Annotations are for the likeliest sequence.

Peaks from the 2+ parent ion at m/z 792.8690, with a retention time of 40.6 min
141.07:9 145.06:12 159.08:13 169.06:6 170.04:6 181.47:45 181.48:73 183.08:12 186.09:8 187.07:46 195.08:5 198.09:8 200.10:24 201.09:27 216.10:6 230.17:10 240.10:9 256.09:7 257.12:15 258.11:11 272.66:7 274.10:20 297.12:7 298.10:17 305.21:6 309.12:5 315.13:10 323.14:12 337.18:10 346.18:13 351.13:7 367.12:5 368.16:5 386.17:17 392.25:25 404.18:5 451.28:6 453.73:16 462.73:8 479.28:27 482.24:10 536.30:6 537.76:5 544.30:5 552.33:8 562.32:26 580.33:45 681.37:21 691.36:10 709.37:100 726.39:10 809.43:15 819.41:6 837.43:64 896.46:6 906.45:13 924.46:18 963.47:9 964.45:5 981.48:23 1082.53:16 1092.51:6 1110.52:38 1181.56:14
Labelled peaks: 404.18 [y(4)], 392.25 [b(1)], 479.28 [b(2)], 580.33 [b(3)], 709.37 [b(4)], 837.43 [b(5)], 924.46 [b(6)], 981.48 [b(7)], 1110.52 [b(8)], 1181.56 [b(9)], 201.09 [y(2)-H2O], 258.11 [y(3)-H2O], 386.17 [y(4)-H2O], 562.32 [b(3)-H2O], 691.36 [b(4)-H2O], 819.41 [b(5)-H2O], 906.45 [b(6)-H2O], 963.47 [b(7)-H2O], 964.45 [b(7)-NH3], 1092.51 [b(8)-H2O], 451.28 [a(2)], 552.33 [a(3)], 681.37 [a(4)], 809.43 [a(5)], 896.46 [a(6)], 1082.53 [a(8)], 145.06 [internal-SG], 159.08 [internal-GE-CO], 169.06 [internal-GE-H2O], 186.09 [internal-QG], 187.07 [internal-GE], 198.09 [internal-QS-H2O], 200.10 [internal-AQ], 216.10 [internal-QS], 256.09 [internal-SGE-H2O], 257.12 [internal-AQG], 274.10 [internal-SGE], 297.12 [internal-QGE-H2O], 315.13 [internal-QGE], 305.21 [whole tag]
Sequence: (+304.21)-SSTEQSGEAQGEA
How sure: confident
Modified residues: a TMTpro tag on the N-terminus; Calculated monoisotopic mass: 1583.7236 Da; Error: -0.1 ppm; Share of listed intensity explained: 71%; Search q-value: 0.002; Neutral mass: 1583.723 Da; Cleavage: one end was not made by the enzyme

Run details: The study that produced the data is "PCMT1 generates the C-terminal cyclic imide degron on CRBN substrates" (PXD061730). Organisms in this study: Homo sapiens and Mus musculus. Conditions of this sample: run type: fraction series; material: hippocampus; tmt channels: wild type and Crbn knockout mice (4 each); fraction: 4. For digestion, trypsin was used. Setup: Orbitrap Eclipse, HCD.